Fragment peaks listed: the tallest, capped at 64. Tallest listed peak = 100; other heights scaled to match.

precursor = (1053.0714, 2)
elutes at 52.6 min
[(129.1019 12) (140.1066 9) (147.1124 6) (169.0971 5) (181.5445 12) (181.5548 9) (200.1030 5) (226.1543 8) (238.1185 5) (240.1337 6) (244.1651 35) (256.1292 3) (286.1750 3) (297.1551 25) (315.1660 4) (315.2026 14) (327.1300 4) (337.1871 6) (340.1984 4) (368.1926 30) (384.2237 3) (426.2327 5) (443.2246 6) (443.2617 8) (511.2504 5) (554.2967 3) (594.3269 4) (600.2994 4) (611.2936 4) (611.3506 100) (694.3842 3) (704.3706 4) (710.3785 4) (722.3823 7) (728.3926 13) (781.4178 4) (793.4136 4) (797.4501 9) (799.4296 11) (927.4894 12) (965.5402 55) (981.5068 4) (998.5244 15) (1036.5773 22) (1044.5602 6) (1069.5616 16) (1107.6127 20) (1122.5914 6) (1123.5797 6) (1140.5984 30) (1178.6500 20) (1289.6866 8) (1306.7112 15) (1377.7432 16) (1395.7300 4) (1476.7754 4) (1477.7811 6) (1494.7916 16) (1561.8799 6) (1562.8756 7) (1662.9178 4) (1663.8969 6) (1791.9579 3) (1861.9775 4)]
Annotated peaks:
m/z 611.35: y6
m/z 965.54: y10
m/z 244.17: y2
m/z 368.19: internal PAQA
m/z 1140.60: b11
m/z 297.16: b3-H2O
m/z 1036.58: y11
m/z 1178.65: y13
m/z 1107.61: y12
m/z 1377.74: y15
m/z 1069.56: b10
m/z 1494.79: b15
m/z 1306.71: y14
m/z 998.52: b9
m/z 315.20: y3
m/z 728.39: b6
m/z 129.10: y1-H2O
m/z 927.49: b8
m/z 799.43: b7
m/z 797.45: y8
m/z 226.15: y2-H2O
m/z 443.26: y4
m/z 1289.69: y14-NH3
m/z 1562.88: y16 iso1
m/z 1477.78: b15-H2O iso1
m/z 1561.88: y16
m/z 1123.58: b11-NH3
m/z 1044.56: precursor-NH3²⁺
m/z 443.22: b4
m/z 240.13: internal AAP
m/z 1122.59: b11-H2O
m/z 147.11: y1
m/z 169.10: internal AP
m/z 238.12: internal PAS-H2O
m/z 426.23: y4-NH3
m/z 200.10: internal AQ
m/z 710.38: b6-H2O
m/z 594.33: y6-NH3
m/z 781.42: b7-H2O
m/z 1861.98: b19
m/z 1662.92: y17
m/z 1476.78: b15-H2O
m/z 315.17: b3
m/z 1395.73: b14
m/z 981.51: b9-NH3
m/z 256.13: internal PAS
m/z 384.22: internal K[+56.0262]AQ
m/z 286.18: internal TK[+56.0262]
Possible peptides:
1. AKDQTK[+56.0262]AQAAAPASVPAQAPK, 90%
Precursor mass error: +0.3 ppm; Matched intensity: 87%; Backbone bonds with an ion: 16 of 20; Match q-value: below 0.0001; Observed mass: 2104.128 Da

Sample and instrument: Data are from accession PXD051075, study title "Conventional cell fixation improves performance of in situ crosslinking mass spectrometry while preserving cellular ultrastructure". Species in the dataset: Escherichia coli and Homo sapiens. Conditions of this sample: strain: A549; material: cells; treatment: no fixation; dose: 1 mM labeling reagent; time: 30 min labeling; medium: Ham's F-12K with 10% FBS. The enzyme used for digestion was trypsin. Acquisition details: instrument Orbitrap Eclipse, fragmentation HCD.